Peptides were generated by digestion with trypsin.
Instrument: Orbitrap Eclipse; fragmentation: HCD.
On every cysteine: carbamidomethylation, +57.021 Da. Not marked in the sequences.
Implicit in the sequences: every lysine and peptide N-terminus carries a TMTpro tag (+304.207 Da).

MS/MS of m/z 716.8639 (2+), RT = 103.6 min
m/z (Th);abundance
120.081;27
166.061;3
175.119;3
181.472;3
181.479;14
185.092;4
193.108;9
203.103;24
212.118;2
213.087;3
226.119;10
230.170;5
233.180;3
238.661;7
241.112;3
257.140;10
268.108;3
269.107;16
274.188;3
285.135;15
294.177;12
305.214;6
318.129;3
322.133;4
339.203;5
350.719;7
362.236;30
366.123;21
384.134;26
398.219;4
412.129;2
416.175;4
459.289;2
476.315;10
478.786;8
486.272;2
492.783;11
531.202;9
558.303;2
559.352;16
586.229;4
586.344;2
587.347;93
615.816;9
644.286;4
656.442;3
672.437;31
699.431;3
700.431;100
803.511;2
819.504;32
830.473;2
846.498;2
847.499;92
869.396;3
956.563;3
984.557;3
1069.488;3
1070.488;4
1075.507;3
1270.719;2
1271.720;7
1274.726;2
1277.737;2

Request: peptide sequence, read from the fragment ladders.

The precursor at m/z 716.8639 with charge 2+ has a neutral mass of 1431.713 Da.

Stepping through the y ions from the C-terminus, beginning from water plus a proton (19.018):
y2 203.103: +184.085 = a gap that fits P + S (order open)
y3 318.129: +115.026 = D
y5 586.229: +268.100 = a gap that fits H + M (order open)
Intact peptide (MH+) less the final y ion: 846.49 = a gap that this step does not resolve

b-ion series, N-terminus onward, starting at 1.007 (a proton):
b1 362.236: +361.229 = G with the terminal +304.21
b2 459.289: +97.053 = P
b3 587.347: +128.058 = Q
b4 700.431: +113.084 = L/I
b5 847.499: +147.068 = F
b6 984.557: +137.058 = H

Across the two ladders, b 984.557 to the complement of y 318.129: 131.04 = M

Reading, N- to C-terminus: GPQLFHMD{184.085} (unresolved stretches are given as masses). L = Leu or Ile.

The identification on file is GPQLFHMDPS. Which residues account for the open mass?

PS accounts for the 184.085 gap (calc. 184.085).
Its calculated mass is 1431.714 Da, and the precursor gives 1431.713.

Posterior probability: 99%
Fragment assignments: 203.103 y2; 318.129 y3; 586.229 y5; 362.236 b1; 459.289 b2; 587.347 b3; 700.431 b4; 847.499 b5; 984.557 b6; 492.783 b6 2+; 558.303 b7 2+; 615.816 b8 2+; 185.092 y2-H2O; 830.473 b5-NH3; 559.352 a3; 672.437 a4; 819.504 a5; 956.563 a6; 213.087 int. DP; 226.119 int. PQ; 241.112 int. HM-CO; 257.140 int. FH-CO; 269.107 int. HM; 285.135 int. FH; 339.203 int. PQL; 384.134 int. HMD; 398.219 int. LFH; 416.175 int. FHM; 486.272 int. PQLF; 531.202 int. FHMD; 120.081 F immonium; 305.214 intact tag